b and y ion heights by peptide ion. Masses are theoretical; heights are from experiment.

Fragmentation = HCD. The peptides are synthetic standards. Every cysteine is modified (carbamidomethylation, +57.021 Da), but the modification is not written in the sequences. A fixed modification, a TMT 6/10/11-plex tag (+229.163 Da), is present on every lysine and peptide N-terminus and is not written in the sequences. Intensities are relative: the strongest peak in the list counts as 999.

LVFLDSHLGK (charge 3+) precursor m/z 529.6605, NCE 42
  342.224=100 = y4^2
  343.254=360 = b1
  376.276=130 = y1
  385.740=30 = y5^2
  433.297=999 = y2
  442.323=420 = b2
  521.300=20 = b7^2
  546.381=509 = y3
  589.391=270 = b3
  683.440=20 = y4
  702.475=80 = b4
  770.472=20 = y5
  817.502=350 = b5
  885.499=20 = y6
  904.534=150 = b6

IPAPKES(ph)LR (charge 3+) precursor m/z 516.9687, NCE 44
  175.119=569 = y1
  288.203=200 = y2
  343.254=999 = b1
  440.307=50 = b2
  483.331=190 = b5^2
  511.344=180 = b3
  547.852=50 = b6^2

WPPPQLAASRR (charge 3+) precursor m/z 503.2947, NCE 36
  175.119=659 = y1
  245.148=30 = y4^2
  280.667=80 = y5^2
  331.220=20 = y2
  337.209=90 = y6^2
  401.238=40 = y7^2
  416.250=719 = b1
  418.252=110 = y3
  449.764=180 = y8^2
  489.289=170 = y4
  498.291=440 = y9^2
  513.302=150 = b2
  546.817=999 = y10^2
  560.326=220 = y5
  610.355=40 = b3
  667.383=90 = b10^2
  673.410=160 = y6
  801.469=70 = y7
  835.466=180 = b5
  898.522=150 = y8
  948.550=10 = b6
  995.574=90 = y9
  1092.627=30 = y10
  1177.657=10 = b9

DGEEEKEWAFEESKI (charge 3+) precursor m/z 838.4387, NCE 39
  345.197=999 = b1
  402.219=160 = b2
  489.360=310 = y2
  531.261=450 = b3
  573.806=250 = b6^2
  576.392=539 = y3
  638.327=679 = b7^2
  660.304=400 = b4
  705.434=340 = y4
  731.367=300 = b8^2
  766.885=260 = b9^2
  789.346=300 = b5
  834.477=230 = y5
  840.419=100 = b10^2
  862.985=40 = y10^2
  904.941=60 = b11^2
  927.506=40 = y11^2
  969.462=60 = b12^2
  981.545=280 = y6
  992.027=20 = y12^2
  1012.978=30 = b13^2
  1052.583=200 = y7
  1085.059=40 = y14^2
  1146.604=40 = b6
  1238.662=120 = y8
  1275.647=70 = b7
  1367.704=30 = y9

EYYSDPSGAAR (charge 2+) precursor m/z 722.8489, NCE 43
  175.119=320 = y1
  246.156=30 = y2
  317.193=20 = y3
  359.213=320 = b1
  374.215=40 = y4
  461.247=20 = y5
  522.276=210 = b2
  558.299=999 = y6
  685.339=80 = b3
  760.358=10 = y8
  772.371=50 = b4
  887.398=240 = b5